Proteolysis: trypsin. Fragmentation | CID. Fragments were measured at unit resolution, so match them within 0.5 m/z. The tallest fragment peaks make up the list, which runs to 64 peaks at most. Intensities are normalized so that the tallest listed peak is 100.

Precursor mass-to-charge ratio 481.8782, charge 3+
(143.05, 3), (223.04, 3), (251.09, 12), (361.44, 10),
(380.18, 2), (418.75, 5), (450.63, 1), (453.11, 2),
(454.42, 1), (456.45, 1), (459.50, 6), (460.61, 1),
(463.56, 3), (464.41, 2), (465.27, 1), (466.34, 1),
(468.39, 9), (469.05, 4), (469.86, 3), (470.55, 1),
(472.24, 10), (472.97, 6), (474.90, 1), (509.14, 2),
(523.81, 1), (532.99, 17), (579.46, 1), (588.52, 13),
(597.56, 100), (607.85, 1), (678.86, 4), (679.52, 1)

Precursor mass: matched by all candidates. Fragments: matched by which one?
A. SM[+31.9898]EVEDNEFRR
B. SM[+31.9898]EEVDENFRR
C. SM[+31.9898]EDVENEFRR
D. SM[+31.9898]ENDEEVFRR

SM[+31.9898]EEVDENFRR, listed as B. In terms of matched b and y ions, the counts are 8 for A, 10 for B, 7 for C and 5 for D.

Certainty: 0.90
Interpreted peaks: {"223.04": "a(2)", "251.09": "b(2)", "361.44": "y(5)²⁺", "380.18": "b(3)", "418.75": "y(6)²⁺", "468.39": "y(7)²⁺", "532.99": "y(8)²⁺", "588.52": "y(9)-H2O²⁺", "597.56": "y(9)²⁺", "678.86": "y(10)²⁺"}